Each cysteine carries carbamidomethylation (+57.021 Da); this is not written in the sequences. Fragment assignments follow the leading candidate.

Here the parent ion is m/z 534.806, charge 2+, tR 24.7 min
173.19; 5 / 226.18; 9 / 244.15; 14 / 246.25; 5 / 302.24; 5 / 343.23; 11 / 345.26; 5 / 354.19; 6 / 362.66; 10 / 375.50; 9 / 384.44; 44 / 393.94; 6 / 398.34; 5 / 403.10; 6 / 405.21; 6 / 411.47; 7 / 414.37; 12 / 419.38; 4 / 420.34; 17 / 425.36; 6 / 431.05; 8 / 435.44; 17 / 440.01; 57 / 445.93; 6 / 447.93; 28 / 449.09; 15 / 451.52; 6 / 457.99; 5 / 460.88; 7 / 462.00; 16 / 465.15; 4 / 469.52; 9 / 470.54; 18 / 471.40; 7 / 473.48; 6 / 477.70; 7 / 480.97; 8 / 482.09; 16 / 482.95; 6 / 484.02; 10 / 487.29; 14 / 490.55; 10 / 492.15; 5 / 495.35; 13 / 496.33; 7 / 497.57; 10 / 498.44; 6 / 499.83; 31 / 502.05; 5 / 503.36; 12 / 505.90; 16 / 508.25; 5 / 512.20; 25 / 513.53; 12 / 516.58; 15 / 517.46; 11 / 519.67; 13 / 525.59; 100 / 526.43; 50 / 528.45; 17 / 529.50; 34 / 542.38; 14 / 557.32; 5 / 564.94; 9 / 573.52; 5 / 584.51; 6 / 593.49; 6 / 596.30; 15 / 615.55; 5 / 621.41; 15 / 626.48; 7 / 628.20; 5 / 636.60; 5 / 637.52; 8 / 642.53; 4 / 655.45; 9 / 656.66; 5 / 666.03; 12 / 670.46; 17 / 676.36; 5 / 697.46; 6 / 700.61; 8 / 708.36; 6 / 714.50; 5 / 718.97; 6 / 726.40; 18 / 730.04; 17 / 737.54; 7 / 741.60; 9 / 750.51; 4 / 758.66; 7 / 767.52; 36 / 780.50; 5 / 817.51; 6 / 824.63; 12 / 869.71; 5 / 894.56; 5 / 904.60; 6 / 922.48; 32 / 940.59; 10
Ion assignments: y2 +VK (246.25) | y3 +P (343.23) | y4 +A (414.37) | y5 +K (542.38) | y6 +K (670.46) | y7 +P (767.52) | y7^2 (384.44) | b2 +GD (173.19) | b3 +E (302.24) | b6 +PKK (655.45) | b7 +A (726.40) | b9 +PV (922.48) | y7-NH3 (750.51) | y8-H2O^2 (440.01) | b7-H2O (708.36) | b9-H2O (904.60) | prec-H2O^2 (525.59)
Proposed peptide: GDEPKKAPVK (confidence 99%)
Modifications: none
Chemical formula: C47H81N13O15
Cleavages seen: 8 of 9
Protein match: Histone H1.0 (H1-0, A0A6J0T411)
Residues: 98-107
Observed mass: 1067.597 Da
Residues whose order the peaks leave open: G1-D2

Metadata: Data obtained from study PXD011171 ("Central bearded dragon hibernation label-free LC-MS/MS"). The sample was sourced from Pogona vitticeps. Protein digestion was performed with trypsin. Instrument: Orbitrap Fusion Lumos. The fragment scans are low resolution (about ±0.5 m/z).